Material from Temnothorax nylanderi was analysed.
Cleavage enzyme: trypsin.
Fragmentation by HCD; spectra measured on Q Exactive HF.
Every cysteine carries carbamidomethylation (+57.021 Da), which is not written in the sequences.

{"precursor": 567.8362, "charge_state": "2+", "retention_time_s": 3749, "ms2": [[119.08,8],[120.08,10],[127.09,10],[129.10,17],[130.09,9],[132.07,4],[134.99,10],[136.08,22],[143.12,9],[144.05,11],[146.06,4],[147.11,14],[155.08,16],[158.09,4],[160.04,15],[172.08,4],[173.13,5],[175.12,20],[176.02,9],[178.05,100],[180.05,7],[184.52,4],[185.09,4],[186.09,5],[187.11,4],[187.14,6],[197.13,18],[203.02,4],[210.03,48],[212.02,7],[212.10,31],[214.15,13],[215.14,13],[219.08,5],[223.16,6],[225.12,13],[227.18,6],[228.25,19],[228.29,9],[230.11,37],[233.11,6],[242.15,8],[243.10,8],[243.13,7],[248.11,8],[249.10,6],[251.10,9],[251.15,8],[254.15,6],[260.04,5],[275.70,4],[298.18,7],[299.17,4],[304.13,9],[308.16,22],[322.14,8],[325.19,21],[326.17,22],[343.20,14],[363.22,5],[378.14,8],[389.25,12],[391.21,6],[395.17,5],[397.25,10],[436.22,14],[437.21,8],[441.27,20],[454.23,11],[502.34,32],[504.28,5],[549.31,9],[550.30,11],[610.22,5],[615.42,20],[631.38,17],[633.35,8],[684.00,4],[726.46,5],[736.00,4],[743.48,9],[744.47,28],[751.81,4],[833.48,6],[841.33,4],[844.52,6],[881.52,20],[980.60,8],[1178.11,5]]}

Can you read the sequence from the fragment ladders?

From precursor m/z 567.8362 and charge 2+, the neutral mass comes to 1133.658 Da.

y series read C-terminus first; origin at water plus a proton (19.018):
y1 175.12: +156.10 = R
y3 389.25: +214.13 = a gap consistent with L/I + T
y4 502.34: +113.09 = L/I
y5 631.38: +129.04 = E
y6 744.47: +113.09 = L/I
y7 881.52: +137.05 = H
y8 980.60: +99.08 = V
Taking the last y ion from MH+ leaves 154.07 = a gap consistent with G + P

The b series goes from the N-terminus, and its starting value is a proton (1.007):
b2 155.08: +154.07 = a gap consistent with G + P
b3 254.15: +99.07 = V
b4 391.21: +137.06 = H
b5 504.28: +113.07 = L/I

What the steps support is [154.07 Da]VHLEL[214.13 Da]R; they leave the rest open. L = Leu or Ile.

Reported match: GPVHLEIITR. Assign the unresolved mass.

154.07: GP, 154.074 by calculation
214.13: IT, 214.132 by calculation
The whole peptide comes to 1133.656 Da, against 1133.658 measured.

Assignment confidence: 99%
Peaks accounted for: {"175.12": "y1", "389.25": "y3", "502.34": "y4", "631.38": "y5", "744.47": "y6", "881.52": "y7", "441.27": "y7^2", "980.60": "y8", "155.08": "b2", "254.15": "b3", "391.21": "b4", "504.28": "b5", "158.09": "y1-NH3", "726.46": "y6-H2O", "308.16": "b6-H2O^2", "127.09": "a2"}